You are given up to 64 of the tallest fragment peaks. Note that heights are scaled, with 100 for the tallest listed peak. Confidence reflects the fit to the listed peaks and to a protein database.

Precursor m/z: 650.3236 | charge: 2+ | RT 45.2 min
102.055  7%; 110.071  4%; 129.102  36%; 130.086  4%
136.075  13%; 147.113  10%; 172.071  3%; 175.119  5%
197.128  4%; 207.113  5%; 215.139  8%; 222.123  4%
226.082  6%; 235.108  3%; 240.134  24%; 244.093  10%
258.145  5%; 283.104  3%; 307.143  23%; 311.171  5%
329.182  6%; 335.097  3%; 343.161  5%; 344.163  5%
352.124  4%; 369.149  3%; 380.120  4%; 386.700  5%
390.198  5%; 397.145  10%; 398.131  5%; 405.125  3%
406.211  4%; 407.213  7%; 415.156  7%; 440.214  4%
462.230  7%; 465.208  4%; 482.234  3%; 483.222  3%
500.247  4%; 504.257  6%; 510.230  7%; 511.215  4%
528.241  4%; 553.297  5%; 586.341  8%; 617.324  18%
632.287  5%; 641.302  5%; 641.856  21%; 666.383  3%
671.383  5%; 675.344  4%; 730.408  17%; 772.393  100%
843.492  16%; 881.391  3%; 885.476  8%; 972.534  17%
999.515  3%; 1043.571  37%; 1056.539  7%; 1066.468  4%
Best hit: ENGNIPNVSAER
ID confidence: probable, 90%
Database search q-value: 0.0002; Residues whose order the peaks leave open: E1-N2, N7-V8, S9-E11
What each peak is:
ion	m/z
a1	102.055
y1	175.119
b2-H2O	226.082
b2	244.093
b3-H2O	283.104
PNV internal	311.171
y7^2	386.700
b4-H2O	397.145
b4-NH3	398.131
b4	415.156
y4	462.230
a5	500.247
b5-H2O	510.230
b5-NH3	511.215
b5	528.241
y6	675.344
y7	772.393
y8	885.476
y9	999.515
y10	1056.539
Probable co-eluting peptide: EKAELILNGGEK, charge 2, m/z 650.86; its peaks: y1 147.113, b2 258.145, b3 329.182, y4 390.198, y6 617.324, y7 730.408, y8 843.492, y9 972.534, y10 1043.571

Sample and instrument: The proteins had been digested by trypsin. Measured on Orbitrap Exploris 480 (HCD).